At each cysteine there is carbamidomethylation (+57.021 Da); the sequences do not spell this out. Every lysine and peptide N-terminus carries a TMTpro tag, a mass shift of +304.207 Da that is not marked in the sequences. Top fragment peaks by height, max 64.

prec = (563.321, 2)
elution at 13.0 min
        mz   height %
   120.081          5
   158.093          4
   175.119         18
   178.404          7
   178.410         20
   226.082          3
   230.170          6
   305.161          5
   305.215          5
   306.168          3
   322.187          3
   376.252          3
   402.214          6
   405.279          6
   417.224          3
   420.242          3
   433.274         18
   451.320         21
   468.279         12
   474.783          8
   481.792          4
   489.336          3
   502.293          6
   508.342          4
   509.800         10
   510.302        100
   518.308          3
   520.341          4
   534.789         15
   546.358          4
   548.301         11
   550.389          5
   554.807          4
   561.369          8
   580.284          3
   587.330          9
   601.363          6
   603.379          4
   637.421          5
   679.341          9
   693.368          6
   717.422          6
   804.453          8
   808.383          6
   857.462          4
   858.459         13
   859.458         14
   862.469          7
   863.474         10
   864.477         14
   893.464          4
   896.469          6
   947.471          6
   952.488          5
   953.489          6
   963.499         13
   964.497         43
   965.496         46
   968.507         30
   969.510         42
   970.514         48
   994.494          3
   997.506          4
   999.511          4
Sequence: QIGNSFR
Reliability: favoured, 75%
Observed mass: 1124.627 Da
Peak assignments: 120.081 -> immonium F, 158.093 -> y1-NH3+, 175.119 -> y1+, 305.161 -> y2-NH3+, 305.215 -> intact tag, 322.187 -> y2+, 405.279 -> a1+, 433.274 -> b1+, 546.358 -> b2+, 554.807 -> precursor-NH3++, 580.284 -> y5+, 603.379 -> b3+, 693.368 -> y6+, 717.422 -> b4+, 804.453 -> b5+

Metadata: The sample originates from Homo sapiens. Conditions of this sample: strain: HCT116; material: cell lysate; extract: soluble fraction after 48-58 °C heat gradient; multiplexed treatments: water control, O-acetyl-ADP-ribose, ADP-ribose, nicotinamide, NAD, AMP (1 mM each). Protease: trypsin. Spectra from Orbitrap Fusion Lumos, fragmentation method HCD.